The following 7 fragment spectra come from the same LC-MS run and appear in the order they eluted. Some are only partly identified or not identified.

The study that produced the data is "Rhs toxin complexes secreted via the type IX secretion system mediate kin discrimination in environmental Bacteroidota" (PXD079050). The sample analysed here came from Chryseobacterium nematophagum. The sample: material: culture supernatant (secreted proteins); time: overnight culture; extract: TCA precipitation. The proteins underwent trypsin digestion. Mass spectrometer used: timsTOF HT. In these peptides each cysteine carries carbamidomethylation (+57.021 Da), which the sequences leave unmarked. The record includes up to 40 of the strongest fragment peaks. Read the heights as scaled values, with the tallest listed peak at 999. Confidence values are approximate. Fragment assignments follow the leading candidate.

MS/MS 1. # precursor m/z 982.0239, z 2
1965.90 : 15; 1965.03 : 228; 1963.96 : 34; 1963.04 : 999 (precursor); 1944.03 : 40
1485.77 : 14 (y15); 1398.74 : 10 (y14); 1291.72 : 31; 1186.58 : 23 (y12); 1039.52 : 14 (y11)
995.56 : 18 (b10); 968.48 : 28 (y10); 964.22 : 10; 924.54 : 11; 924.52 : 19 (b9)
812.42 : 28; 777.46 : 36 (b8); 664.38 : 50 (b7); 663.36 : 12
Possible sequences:
1. LGAVHSVIFAGFSSSAVASR [highly likely]

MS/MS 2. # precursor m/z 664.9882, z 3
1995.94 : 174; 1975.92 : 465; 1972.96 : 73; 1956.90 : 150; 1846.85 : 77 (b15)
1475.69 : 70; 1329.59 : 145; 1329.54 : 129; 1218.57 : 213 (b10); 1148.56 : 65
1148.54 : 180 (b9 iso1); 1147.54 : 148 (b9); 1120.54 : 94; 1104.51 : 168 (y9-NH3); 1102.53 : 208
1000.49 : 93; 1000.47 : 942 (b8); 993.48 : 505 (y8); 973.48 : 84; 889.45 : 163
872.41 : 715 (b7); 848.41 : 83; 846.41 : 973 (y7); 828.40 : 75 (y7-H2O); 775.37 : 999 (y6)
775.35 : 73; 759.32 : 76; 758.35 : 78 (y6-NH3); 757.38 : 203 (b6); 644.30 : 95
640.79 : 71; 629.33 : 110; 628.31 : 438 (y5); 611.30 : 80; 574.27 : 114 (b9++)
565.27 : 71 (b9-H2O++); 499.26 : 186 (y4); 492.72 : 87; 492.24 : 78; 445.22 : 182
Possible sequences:
1. ITREEQDQFAFESHQK [almost certain]

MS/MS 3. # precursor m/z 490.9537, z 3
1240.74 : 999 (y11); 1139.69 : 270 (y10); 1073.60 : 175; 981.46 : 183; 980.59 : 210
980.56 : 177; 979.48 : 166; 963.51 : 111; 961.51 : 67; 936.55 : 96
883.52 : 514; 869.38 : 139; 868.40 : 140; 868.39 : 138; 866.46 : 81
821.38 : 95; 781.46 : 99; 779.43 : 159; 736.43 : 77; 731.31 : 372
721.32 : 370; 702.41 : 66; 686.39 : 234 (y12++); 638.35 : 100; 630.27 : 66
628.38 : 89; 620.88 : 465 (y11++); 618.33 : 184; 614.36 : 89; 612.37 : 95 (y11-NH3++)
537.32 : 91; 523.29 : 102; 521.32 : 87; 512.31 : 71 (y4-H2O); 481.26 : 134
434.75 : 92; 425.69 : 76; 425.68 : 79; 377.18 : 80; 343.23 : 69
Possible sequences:
1. VMTVVGTRPEIIR [more likely than not]

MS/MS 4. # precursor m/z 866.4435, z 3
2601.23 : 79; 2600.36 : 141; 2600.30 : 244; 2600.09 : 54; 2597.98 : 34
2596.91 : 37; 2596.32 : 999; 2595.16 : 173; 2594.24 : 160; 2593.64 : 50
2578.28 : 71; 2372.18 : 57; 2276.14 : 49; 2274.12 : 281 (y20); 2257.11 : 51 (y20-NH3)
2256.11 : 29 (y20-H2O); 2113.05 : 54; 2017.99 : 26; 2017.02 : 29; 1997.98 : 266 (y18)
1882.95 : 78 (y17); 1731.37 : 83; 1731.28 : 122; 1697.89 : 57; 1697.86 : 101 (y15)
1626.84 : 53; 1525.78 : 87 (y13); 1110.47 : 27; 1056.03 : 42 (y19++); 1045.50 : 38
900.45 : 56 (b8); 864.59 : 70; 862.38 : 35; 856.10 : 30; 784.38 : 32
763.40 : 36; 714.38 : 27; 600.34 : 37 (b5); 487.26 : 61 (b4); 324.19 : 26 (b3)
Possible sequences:
1. [Gln->pyro-Glu]-QLVYLDNAATSQKPNSVLEVCHK [highly likely]

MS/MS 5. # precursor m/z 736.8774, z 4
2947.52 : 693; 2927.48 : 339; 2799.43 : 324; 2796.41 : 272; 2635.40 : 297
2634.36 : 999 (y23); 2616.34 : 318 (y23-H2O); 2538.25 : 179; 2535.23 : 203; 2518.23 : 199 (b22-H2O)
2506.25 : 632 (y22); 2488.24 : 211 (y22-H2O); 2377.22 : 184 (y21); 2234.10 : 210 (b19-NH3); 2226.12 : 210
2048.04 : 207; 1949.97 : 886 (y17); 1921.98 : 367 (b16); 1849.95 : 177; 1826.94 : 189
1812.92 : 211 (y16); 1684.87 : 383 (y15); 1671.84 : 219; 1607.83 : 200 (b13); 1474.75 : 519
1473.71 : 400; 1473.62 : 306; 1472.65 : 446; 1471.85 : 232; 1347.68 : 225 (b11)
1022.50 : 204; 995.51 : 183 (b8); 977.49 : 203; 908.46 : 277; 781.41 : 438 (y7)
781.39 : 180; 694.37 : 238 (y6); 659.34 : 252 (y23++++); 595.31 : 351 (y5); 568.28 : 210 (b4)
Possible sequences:
1. FYKENTLVHQSFIKDANQSVADYVK [almost certain]

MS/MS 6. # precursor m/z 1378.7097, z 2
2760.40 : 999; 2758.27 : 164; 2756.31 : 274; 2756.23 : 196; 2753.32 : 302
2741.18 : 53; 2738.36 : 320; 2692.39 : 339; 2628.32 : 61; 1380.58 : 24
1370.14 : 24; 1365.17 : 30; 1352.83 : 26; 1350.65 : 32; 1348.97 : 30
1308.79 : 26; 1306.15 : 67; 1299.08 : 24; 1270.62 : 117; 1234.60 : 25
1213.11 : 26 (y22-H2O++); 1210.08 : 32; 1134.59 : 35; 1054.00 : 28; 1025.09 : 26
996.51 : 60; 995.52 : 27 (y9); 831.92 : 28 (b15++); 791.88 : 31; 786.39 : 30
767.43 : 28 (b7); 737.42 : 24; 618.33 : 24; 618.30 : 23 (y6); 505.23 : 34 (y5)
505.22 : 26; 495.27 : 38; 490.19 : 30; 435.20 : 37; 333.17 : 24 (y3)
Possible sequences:
1. AIELKPDM[Oxidation]ANAHQNLVYTIIGDDAK [highly likely]

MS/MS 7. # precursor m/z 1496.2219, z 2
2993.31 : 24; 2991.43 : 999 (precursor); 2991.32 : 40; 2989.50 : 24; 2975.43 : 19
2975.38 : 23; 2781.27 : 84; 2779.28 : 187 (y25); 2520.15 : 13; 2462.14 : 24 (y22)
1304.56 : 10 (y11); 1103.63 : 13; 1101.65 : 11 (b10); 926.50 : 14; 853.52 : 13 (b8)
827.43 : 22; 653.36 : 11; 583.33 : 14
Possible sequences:
1. LVPYGPLLFTPAMMGVNYGQACFEGMK [about even]